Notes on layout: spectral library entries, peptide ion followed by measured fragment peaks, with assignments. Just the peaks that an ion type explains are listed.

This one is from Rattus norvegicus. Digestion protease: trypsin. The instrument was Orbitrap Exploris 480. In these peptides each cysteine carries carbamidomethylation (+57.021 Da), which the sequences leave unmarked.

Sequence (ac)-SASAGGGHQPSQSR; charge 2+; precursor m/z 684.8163
175.1189 -> 9.6 "y1",
183.0764 -> 24.6 "b2-H2O",
201.0870 -> 8.1 "b2",
260.1239 -> 7.6 "a3",
262.1512 -> 11.8 "y2",
270.1084 -> 34.0 "b3-H2O",
288.1190 -> 14.9 "b3",
341.1454 -> 16.4 "b4-H2O",
420.2112 -> 8.2 "y7++",
477.2362 -> 7.2 "y4",
505.7416 -> 17.7 "y10++",
541.2603 -> 13.2 "y11++",
574.2943 -> 100.0 "y5",
584.7759 -> 15.6 "y12++",
620.2943 -> 10.5 "y13++",
639.2849 -> 8.6 "a8",
667.2764 -> 18.0 "b8",
675.8099 -> 10.6 "parent-H2O++",
676.3088 -> 12.2 "parent-NH3++",
702.3531 -> 28.3 "y6",
795.3377 -> 20.4 "b9",
839.4116 -> 10.3 "y7",
896.4327 -> 9.2 "y8",
953.4547 -> 16.5 "y9",
1010.4846 -> 48.3 "y10",
1081.5135 -> 22.6 "y11",
1168.5455 -> 10.9 "y12"
Estimated probability: 0.99